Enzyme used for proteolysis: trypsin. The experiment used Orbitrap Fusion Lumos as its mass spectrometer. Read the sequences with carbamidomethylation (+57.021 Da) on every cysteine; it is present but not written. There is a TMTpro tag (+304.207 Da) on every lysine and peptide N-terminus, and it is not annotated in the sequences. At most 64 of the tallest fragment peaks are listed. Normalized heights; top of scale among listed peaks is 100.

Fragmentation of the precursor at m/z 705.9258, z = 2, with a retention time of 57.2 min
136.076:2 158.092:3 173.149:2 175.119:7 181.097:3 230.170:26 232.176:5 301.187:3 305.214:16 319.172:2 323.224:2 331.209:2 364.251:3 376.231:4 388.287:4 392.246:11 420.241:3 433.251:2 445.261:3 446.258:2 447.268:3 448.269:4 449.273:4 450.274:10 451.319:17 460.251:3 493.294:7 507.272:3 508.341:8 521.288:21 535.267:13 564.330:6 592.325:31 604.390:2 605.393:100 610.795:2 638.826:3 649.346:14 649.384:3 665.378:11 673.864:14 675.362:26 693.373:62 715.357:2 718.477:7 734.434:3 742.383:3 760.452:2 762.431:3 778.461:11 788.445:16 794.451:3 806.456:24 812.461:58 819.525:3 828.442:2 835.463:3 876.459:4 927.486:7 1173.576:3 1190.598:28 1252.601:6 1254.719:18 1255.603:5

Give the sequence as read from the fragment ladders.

The precursor sits at m/z 705.9258 with charge 2+, so the neutral mass is 1409.837 Da.

Start at 19.018 (water plus a proton) and follow the y series from the C-terminus:
y1 451.319: +432.301 = K(+304.21)
y2 508.341: +57.022 = G
y3 605.393: +97.052 = P
y4 718.477: +113.084 = L/I
y5 819.525: +101.048 = T
Step from the last y ion to MH+: 591.32 = tentatively T + W, after taking off the terminal +304.21, order unknown

b ions in order from the N-terminus, measured from a proton (1.007):
b1 392.246: +391.239 = S with the terminal +304.21
b2 521.288: +129.042 = E
b3 592.325: +71.037 = A
b4 693.373: +101.048 = T
b5 806.456: +113.083 = L/I
Spacing between the final b ion and MH+ minus water: 586.38 = residues not identified by this step

Result: SEATIPGK, 1409.838 Da (calculated). Note that the steps do not separate L from I.

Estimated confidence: near certain
Ions assigned: 451.319 (y1) | 508.341 (y2) | 605.393 (y3) | 718.477 (y4) | 819.525 (y5) | 392.246 (b1) | 521.288 (b2) | 592.325 (b3) | 693.373 (b4) | 806.456 (b5) | 675.362 (b4-H2O) | 788.445 (b5-H2O) | 364.251 (a1) | 493.294 (a2) | 564.330 (a3) | 665.378 (a4) | 778.461 (a5) | 305.214 (tag ion)